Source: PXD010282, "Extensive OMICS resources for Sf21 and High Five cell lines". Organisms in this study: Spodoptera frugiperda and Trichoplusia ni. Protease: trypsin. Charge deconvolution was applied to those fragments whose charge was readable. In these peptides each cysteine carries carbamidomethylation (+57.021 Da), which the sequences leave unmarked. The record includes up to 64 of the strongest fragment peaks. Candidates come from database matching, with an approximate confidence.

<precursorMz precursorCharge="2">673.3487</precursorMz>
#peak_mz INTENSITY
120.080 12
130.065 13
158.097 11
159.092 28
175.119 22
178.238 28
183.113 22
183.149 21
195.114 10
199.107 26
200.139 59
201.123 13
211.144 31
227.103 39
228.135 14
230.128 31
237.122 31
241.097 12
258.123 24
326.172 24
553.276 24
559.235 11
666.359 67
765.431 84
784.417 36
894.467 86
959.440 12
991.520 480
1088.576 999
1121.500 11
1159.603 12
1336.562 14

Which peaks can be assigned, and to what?
- 175.119: y1
- 553.276: y4
- 666.359: y5
- 765.431: y6
- 894.467: y7
- 991.520: y8
- 1088.576: y9
- 1159.603: y10
- 258.123: b2
- 230.128: a2
- 195.114: internal PP
- 199.107: internal PE-28
- 200.139: internal LN-28
- 227.103: internal PE
- 228.135: internal LN
- 326.172: internal PEV
- 159.092: W immonium

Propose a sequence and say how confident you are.
WAPPEVLNYTR (99%)